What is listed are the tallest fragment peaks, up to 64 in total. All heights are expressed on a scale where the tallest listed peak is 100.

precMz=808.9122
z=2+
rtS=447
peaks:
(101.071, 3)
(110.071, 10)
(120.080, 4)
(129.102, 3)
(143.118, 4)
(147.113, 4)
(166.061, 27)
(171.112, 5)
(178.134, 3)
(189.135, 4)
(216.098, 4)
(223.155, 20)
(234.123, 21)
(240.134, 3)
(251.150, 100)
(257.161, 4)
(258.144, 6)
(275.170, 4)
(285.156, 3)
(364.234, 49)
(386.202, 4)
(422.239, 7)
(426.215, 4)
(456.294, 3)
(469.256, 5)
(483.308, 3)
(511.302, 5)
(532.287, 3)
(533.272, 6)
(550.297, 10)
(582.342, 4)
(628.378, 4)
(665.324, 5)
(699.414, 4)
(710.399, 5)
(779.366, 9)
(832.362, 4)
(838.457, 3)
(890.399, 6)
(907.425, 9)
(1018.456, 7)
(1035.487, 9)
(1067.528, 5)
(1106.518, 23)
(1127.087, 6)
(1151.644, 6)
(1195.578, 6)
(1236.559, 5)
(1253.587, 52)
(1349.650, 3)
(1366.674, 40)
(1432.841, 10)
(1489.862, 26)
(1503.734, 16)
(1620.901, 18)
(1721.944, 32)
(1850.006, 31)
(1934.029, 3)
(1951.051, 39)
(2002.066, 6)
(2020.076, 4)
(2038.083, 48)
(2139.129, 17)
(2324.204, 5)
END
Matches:
  IHIFAQQNDQFQK (0.99)
PTMs: none; Calculated monoisotopic mass: 1615.8107 Da; Error: -0.5 ppm; Bonds covered: 12 of 12; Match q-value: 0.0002; Neutral mass: 1615.810 Da; Residues whose order the peaks leave open: none
Annotated peaks: 147.113 -> y(1), 275.170 -> y(2), 422.239 -> y(3), 550.297 -> y(4), 665.324 -> y(5), 779.366 -> y(6), 907.425 -> y(7), 1035.487 -> y(8), 1106.518 -> y(9), 1253.587 -> y(10), 1366.674 -> y(11), 1503.734 -> y(12), 251.150 -> b(2), 364.234 -> b(3), 511.302 -> b(4), 582.342 -> b(5), 710.399 -> b(6), 838.457 -> b(7), 1067.528 -> b(9), 1195.578 -> b(10), 129.102 -> y(1)-H2O, 257.161 -> y(2)-H2O, 258.144 -> y(2)-NH3, 532.287 -> y(4)-H2O, 533.272 -> y(4)-NH3, 890.399 -> y(7)-NH3, 1018.456 -> y(8)-NH3, 1236.559 -> y(10)-NH3, 1349.650 -> y(11)-NH3, 223.155 -> a(2), 483.308 -> a(4), 469.256 -> int HIFA, 101.071 -> immonium Q, 110.071 -> immonium H, 120.080 -> immonium F

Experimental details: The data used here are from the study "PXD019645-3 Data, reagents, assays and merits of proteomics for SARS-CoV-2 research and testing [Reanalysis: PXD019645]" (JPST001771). Sample conditions: material: cells. The digest was prepared with trypsin. The experiment used Orbitrap Fusion Lumos as its mass spectrometer.